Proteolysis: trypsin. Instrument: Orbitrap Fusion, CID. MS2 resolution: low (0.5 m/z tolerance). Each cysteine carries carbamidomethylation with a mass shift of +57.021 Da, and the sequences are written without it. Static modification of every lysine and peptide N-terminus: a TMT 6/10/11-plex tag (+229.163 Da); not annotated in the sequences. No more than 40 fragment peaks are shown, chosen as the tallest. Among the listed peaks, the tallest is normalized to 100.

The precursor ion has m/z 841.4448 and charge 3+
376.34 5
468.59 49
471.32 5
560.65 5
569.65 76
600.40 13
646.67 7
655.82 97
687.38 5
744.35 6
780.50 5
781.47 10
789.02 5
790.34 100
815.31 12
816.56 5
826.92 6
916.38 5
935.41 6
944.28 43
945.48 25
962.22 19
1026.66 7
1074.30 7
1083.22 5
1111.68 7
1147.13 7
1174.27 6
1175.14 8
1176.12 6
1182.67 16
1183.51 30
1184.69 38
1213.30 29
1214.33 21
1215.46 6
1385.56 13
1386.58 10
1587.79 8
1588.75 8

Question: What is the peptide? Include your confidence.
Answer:
#1 AGLESGAEPGDGDSDTTKK	99%

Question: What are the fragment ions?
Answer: 790.34 -> y11++; 655.82 -> y8++; 569.65 -> y6++; 468.59 -> y4++; 944.28 -> b8+; 1213.30 -> b11+; 1214.33 -> b11+ isotope; 962.22 -> y15++; 1385.56 -> b13+; 600.40 -> b4+; 815.31 -> b7+; 1386.58 -> b13+ isotope; 1587.79 -> b15+; 1588.75 -> b15+ isotope; 1026.66 -> y16++; 1111.68 -> y18++; 744.35 -> b6+; 935.41 -> y4+; 376.34 -> y1+; 916.38 -> a8+; 687.38 -> b5+; 1083.22 -> y17++; 471.32 -> b3+